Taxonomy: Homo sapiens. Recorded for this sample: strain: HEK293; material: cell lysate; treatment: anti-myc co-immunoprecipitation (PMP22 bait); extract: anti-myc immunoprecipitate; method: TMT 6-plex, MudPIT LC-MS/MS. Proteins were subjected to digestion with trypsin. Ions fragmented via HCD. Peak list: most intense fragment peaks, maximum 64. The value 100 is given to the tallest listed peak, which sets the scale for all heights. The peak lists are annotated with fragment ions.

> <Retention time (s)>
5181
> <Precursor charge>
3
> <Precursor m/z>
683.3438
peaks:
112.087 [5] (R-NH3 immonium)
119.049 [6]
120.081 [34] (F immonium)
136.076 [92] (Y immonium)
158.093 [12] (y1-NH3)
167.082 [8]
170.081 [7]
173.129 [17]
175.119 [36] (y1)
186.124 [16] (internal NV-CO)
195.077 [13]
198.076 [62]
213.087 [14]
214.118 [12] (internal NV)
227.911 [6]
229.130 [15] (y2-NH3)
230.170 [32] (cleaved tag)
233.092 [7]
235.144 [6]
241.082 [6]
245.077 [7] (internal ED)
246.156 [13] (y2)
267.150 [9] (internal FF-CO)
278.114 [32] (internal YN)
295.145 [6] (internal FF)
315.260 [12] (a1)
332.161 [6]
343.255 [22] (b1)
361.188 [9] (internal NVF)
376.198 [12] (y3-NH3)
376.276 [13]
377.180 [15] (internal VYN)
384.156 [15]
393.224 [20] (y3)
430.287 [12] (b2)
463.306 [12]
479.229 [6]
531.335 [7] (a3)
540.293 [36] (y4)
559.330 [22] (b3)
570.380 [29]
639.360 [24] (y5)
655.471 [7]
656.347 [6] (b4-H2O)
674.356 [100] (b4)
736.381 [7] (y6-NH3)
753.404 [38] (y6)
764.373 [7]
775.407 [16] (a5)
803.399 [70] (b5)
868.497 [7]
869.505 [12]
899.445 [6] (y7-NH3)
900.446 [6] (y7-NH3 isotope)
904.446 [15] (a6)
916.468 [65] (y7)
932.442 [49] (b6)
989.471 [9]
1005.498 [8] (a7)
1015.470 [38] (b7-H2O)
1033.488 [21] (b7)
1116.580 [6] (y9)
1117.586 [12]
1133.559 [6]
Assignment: (tmt)-LSEDEETVYNVFFAR (0.99)
Molecular formula: C90[13C]4H139N20[15N]O30
Calculated mass: 2047.0101 Da
Precursor error: -0.3 ppm
Matched intensity: 77%
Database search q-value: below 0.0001
Protein match: Transcription termination factor 2 (TTF2, Q9UNY4)
Taxon: Homo sapiens